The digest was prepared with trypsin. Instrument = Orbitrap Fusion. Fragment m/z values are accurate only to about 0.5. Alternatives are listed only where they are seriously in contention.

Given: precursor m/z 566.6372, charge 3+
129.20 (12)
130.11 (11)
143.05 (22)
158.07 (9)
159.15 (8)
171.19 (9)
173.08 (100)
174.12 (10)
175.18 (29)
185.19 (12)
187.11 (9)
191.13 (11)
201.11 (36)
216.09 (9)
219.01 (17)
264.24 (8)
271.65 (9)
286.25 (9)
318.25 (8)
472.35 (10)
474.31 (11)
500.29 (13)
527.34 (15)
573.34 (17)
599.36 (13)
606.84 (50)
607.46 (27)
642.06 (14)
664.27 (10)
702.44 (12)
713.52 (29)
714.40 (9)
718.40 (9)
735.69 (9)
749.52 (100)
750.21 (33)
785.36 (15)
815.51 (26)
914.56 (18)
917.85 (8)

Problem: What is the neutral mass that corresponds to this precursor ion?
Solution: From (m/z − 1.00728) × 3 we get 1696.890 Da.

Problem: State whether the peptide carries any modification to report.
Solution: None.

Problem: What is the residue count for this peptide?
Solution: It contains 15 residues.

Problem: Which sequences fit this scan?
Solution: {"TVAVDLRDDWPAALR": "99%"}

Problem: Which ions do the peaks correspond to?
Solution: 749.52 (y13^2+), 173.08 (a2), 606.84 (y10^2+), 201.11 (b2), 175.18 (y1), 713.52 (y6), 527.34 (y5), 500.29 (y13^3+), 599.36 (b6), 664.27 (y11^2+), 472.35 (y8^2+), 714.40 (y6 13C), 158.07 (y1-NH3), 264.24 (y5^2+), 159.15 (immonium W)

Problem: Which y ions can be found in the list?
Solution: y1, y5, y6, y8, y10, y11 and y13.

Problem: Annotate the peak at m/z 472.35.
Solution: That's y8^2+ at m/z 472.35, in other words the last 8 residues (DDWPAALR), charge 2+.